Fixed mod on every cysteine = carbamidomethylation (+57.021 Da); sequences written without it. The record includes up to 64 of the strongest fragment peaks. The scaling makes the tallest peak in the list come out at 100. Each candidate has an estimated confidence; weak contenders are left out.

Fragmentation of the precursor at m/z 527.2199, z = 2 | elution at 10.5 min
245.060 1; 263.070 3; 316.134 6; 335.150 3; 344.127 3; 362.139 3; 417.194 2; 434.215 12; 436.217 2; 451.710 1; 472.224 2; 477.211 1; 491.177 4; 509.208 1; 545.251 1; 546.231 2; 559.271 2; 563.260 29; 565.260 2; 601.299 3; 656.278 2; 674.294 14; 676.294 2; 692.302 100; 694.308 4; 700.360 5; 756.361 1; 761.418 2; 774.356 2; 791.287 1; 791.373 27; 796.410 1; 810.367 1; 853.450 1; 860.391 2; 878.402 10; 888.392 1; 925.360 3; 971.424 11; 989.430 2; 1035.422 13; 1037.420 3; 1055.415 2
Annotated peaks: 335.150: y2 | 434.215: y3 | 563.260: y4 | 692.302: y5 | 791.373: y6 | 878.402: y7 | 263.070: b2 | 362.139: b3 | 491.177: b4 | 417.194: y3-NH3 | 545.251: y4-H2O | 546.231: y4-NH3 | 674.294: y5-H2O | 774.356: y6-NH3 | 860.391: y7-H2O | 245.060: b2-H2O | 344.127: b3-H2O
Likeliest peptide: (+27.99)-M(+15.99)SVEEVCR (prob. 90%)
Chemical formula: C40H68N12O17S2 | Calculated monoisotopic mass: 1052.4267 Da | Precursor mass error: -1.4 ppm | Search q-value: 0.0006 | Stretches of unproven order: C7-R8

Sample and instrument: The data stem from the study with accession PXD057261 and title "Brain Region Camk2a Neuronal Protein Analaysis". Sampled organism(s): Mus musculus. Conditions of this sample: extract: BONCAT-labelled protein enrichment (DBCO beads). The protease here was trypsin. Tandem mass spectra were obtained on timsTOF Pro.